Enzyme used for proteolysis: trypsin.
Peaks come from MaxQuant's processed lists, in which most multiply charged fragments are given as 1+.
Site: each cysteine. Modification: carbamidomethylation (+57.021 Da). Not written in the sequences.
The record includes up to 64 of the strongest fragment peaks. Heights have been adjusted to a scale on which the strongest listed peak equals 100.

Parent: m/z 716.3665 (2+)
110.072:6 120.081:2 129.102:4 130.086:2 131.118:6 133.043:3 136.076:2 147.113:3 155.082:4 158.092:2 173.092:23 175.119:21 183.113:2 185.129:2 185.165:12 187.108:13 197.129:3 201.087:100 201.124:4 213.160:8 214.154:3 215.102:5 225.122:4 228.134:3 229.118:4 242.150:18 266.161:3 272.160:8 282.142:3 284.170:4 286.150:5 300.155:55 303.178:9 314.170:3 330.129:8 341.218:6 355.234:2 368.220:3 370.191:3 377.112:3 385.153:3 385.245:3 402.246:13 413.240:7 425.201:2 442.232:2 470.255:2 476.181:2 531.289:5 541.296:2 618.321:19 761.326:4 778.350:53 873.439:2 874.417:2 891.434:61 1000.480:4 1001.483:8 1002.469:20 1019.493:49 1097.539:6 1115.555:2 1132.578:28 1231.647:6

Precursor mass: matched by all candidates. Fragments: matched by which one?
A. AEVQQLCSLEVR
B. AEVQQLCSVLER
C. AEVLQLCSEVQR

AEVLQLCSEVQR, labeled C.

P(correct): 99%
Ion assignments: 201.087 = b_2, 891.434 = y_7, 300.155 = b_3, 778.350 = y_6, 1019.493 = y_8, 1132.578 = y_9, 173.092 = a_2, 175.119 = y_1, 1002.469 = y_8-NH3, 618.321 = y_5, 242.150 = LQ internal, 402.246 = y_3, 185.165 = VL-CO internal, 303.178 = y_2, 1001.483 = y_8-H2O, 213.160 = VL internal, 272.160 = a_3, 413.240 = b_4, 341.218 = VLQ internal, 1231.647 = y_10, 286.150 = y_2-NH3, 531.289 = y_4, 201.124 = EV-CO internal, 229.118 = EV internal, 761.326 = y_6-NH3, 228.134 = VQ internal, 282.142 = b_3-H2O, 377.112 = CSE internal, 133.043 = imm(C(cam)), 214.154 = LQ-CO internal, 385.245 = a_4, 158.092 = y_1-NH3, 874.417 = y_7-NH3, 1115.555 = y_9-NH3, 355.234 = LQL internal, 541.296 = b_5, 476.181 = CSEV internal